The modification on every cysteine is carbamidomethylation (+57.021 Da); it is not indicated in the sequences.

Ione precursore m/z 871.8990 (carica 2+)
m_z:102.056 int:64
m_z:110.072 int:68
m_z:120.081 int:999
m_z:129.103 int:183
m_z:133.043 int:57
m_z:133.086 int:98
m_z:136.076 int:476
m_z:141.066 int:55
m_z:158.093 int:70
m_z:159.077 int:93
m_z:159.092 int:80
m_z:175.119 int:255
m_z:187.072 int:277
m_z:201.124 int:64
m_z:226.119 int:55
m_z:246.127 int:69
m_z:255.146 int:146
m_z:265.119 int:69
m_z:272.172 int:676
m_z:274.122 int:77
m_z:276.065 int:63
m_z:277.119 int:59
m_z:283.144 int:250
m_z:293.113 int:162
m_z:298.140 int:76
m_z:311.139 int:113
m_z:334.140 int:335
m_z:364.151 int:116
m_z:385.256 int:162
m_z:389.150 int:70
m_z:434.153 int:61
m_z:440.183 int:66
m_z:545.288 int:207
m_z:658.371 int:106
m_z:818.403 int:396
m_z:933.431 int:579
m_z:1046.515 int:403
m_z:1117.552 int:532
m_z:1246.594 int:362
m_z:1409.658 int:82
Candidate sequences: {"GEFYEALDCLCIPR": "very strong, 99%"}
Precursor mass error: +1.8 ppm
Matched intensity: 92%
Protein match: Alpha-1-acid glycoprotein 2 (ORM2, P19652)
Protein positions: 157-170
Taxon: Homo sapiens
Neutral mass: 1741.783 Da
Stretches of unproven order: G1-E2
Ions assigned: {"102.06": "immonium E", "120.08": "immonium F", "133.04": "immonium C(cam)", "136.08": "immonium Y", "158.09": "y1-NH3", "159.08": "a2", "175.12": "y1", "187.07": "b2", "246.13": "internal CL-CO", "255.15": "y2-NH3", "265.12": "internal YE-CO", "272.17": "y2", "274.12": "internal CL", "276.07": "internal DC", "277.12": "internal EF", "283.14": "internal FY-CO", "293.11": "internal YE", "311.14": "internal FY", "334.14": "b3", "364.15": "internal YEA", "385.26": "y3", "389.15": "internal LDC", "434.15": "internal CLC", "440.18": "internal EFY", "545.29": "y4", "658.37": "y5", "818.40": "y6", "933.43": "y7", "1046.52": "y8", "1117.55": "y9", "1246.59": "y10", "1409.66": "y11"}

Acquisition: The sample under study is from Homo sapiens. Trypsin digestion, strong anion exchange enrichment with 0.4/0.8/1.6 M NaCl elution, chondroitinase ABC partial depolymerization; LC-MS/MS with HCD on Q Exactive (some on Orbitrap Fusion); variable collision energy and sodium adducts. Recorded for this sample: material: plasma; extract: strong anion exchange eluate, 1.6 M NaCl, chondroitinase ABC; method: Q Exactive, HCD. The fragmentation method was HCD.